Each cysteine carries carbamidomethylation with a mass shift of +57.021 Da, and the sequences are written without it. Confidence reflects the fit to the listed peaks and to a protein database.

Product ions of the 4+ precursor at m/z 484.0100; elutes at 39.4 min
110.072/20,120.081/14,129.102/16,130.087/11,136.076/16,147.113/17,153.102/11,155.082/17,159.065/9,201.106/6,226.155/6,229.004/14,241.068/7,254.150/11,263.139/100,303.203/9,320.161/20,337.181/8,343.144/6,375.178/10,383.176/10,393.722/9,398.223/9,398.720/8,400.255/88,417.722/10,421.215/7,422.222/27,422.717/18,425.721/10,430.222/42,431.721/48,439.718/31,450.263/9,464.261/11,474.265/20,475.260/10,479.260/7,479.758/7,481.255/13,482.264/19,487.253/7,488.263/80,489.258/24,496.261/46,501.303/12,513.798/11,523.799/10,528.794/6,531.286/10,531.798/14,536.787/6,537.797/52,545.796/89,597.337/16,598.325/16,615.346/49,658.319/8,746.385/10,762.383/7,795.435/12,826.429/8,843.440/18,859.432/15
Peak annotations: [(147.113, "y1"), (303.203, "y3"), (400.255, "y4"), (501.303, "y5"), (615.346, "y6"), (746.385, "y7"), (843.440, "y8"), (422.222, "y8^2"), (417.722, "y15^4"), (383.176, "b6^2"), (439.718, "b7^2"), (496.261, "b8^2"), (545.796, "b9^2"), (129.102, "y1-H2O"), (130.087, "y1-NH3"), (597.337, "y6-H2O"), (598.325, "y6-NH3"), (487.253, "b8-H2O^2"), (536.787, "b9-H2O^2"), (155.082, "internal-PG"), (254.150, "internal-PGV"), (343.144, "internal-PMN"), (481.255, "internal-KQHS"), (110.072, "imm. H")]
Proposed peptides:
#1 HKQHSM(+15.99)ILVPMNTPGVK - moderate, 70%
#2 HKQHSMILVPM(+15.99)NTPGVK - very low, 30%
Localization is not certain.
Taxon: Homo sapiens

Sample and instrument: The sample originates from Homo sapiens. The digestion used trypsin. Fragmentation used: HCD.